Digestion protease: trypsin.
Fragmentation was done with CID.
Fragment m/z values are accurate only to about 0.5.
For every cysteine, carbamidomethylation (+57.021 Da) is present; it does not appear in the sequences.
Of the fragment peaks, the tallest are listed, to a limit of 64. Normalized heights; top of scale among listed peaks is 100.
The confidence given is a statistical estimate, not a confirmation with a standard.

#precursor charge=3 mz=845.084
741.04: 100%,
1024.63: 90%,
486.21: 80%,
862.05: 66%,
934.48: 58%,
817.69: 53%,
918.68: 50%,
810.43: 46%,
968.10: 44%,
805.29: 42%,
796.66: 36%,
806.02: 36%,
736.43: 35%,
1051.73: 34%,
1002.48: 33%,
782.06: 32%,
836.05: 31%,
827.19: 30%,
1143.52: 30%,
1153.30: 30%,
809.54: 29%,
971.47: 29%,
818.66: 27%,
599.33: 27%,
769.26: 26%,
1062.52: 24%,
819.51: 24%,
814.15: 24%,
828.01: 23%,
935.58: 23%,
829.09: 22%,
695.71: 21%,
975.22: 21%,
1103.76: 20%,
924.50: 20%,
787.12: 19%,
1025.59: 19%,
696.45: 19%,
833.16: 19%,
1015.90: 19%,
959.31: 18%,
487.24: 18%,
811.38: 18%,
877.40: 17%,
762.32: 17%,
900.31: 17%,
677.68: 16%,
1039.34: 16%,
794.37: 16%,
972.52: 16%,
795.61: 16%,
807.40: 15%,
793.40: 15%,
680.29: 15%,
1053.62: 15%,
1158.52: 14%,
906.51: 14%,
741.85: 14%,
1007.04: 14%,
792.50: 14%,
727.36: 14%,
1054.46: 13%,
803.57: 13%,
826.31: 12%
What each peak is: 486.21 y4, 599.33 y5, 762.32 y6, 934.48 y8, 1062.52 y9, 782.06 y14++, 817.69 y15++, 1051.73 y19++, 900.31 b9, 971.47 b10, 1143.52 b12, 736.43 b15++, 968.10 b19++, 1024.63 b20++, 769.26 b8-H2O, 877.40 y7 or b18-H2O++, 487.24 y4 isotope, 935.58 y8 isotope, 972.52 b10 isotope
Shortlist:
- AGDSTPEELATATQVQGDYLPITR, 0.90
Modified residues: none | Chemical formula: C108H173N29O41 | Calculated monoisotopic mass: 2532.2344 Da | Share of listed intensity explained: 38% | Bonds covered: 9 of 23 | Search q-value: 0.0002 | Order not fixed by the main ion series: A1-T5, P6-L9, T11-A12, T13-V15, G17-D18, P21-R24